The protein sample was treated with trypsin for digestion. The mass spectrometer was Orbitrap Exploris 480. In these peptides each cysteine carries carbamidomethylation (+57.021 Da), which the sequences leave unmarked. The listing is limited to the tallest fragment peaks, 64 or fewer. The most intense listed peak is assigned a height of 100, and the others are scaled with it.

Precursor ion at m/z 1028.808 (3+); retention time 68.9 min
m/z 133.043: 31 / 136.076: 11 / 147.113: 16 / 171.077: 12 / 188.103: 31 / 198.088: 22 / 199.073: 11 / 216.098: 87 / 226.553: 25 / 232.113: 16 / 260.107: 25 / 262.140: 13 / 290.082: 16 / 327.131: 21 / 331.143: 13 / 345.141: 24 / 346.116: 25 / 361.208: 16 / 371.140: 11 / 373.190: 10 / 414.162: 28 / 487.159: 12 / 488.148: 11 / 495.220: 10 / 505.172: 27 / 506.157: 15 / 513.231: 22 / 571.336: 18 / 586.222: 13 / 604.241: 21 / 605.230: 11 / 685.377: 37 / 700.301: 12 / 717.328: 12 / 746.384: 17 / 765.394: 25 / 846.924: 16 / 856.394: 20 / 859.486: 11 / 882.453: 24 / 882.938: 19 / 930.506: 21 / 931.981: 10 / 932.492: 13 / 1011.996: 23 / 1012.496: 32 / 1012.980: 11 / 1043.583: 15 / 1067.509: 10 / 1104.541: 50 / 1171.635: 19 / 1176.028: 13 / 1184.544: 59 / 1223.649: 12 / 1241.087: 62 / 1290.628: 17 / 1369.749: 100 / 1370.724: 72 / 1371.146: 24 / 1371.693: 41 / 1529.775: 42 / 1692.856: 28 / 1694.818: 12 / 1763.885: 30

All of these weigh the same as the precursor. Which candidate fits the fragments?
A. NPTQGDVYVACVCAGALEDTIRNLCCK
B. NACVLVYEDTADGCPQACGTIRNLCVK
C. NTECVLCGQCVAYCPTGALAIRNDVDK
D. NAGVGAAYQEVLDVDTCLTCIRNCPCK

The answer is C. Counting the matched b and y ions gives 1 for A, 2 for B, 26 for C and 1 for D.

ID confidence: very strong
Peaks accounted for: y1 = 147.113, y2 = 262.140, y3 = 361.208, y6 = 746.384, y8 = 930.506, y9 = 1043.583, y11 = 1171.635, y13 = 1369.749, y13^2 = 685.377, y14 = 1529.775, y14^2 = 765.394, y15 = 1692.856, y15^2 = 846.924, y16 = 1763.885, y16^2 = 882.453, y17^2 = 931.981, y18^2 = 1011.996, y20^2 = 1104.541, y21^2 = 1184.544, y22^2 = 1241.087, y23^2 = 1290.628, b2 = 216.098, b3 = 345.141, b4 = 505.172, b5 = 604.241, b6 = 717.328, y19-NH3^2 = 1067.509, y21-NH3^2 = 1176.028, b2-H2O = 198.088, b2-NH3 = 199.073, b3-H2O = 327.131, b4-H2O = 487.159, b4-NH3 = 488.148, b5-H2O = 586.222, b6-NH3 = 700.301, a2 = 188.103, internal CV-CO = 232.113, internal CV = 260.107, internal EC = 290.082, internal LCG = 331.143, internal CGQ = 346.116, internal CVL = 373.190, imm. C(cam) = 133.043, imm. Y = 136.076, y18^2 isotope = 1012.496